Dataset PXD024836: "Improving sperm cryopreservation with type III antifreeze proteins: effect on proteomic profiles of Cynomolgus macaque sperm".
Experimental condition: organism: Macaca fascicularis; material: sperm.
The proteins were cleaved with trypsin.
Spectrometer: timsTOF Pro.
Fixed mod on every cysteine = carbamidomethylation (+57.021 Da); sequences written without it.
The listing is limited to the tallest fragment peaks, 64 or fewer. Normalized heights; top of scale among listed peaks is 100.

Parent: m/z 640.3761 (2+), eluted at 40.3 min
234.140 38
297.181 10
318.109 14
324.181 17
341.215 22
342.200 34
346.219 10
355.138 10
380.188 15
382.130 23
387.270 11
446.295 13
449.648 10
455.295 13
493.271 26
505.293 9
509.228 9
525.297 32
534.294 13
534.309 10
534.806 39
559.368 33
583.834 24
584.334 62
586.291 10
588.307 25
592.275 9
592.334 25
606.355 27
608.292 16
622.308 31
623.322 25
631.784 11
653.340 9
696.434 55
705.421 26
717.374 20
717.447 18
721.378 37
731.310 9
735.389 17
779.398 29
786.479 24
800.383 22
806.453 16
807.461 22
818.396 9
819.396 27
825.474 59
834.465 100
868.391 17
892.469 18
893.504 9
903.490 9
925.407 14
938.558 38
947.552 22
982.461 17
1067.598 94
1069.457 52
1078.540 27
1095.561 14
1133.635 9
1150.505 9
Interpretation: LVELEHILVSK (99%)
PTMs: none
Monoisotopic mass: 1278.7547 Da
Intensity explained: 49%
Cleavages seen: 10 of 10
Order not fixed by the main ion series: none
Matched peaks:
234.140	y2+
342.200	b3+
380.188	internal-LEH
446.295	y4+
455.295	b4+
493.271	internal-LEHI
509.228	internal-ELEH
525.297	y9-H2O++
534.309	y9++
559.368	y5+
583.834	y10++
584.334	b5+
696.434	y6+
721.378	b6+
807.461	y7-H2O+
825.474	y7+
834.465	b7+
938.558	y8+
947.552	b8+
1067.598	y9+
1133.635	b10+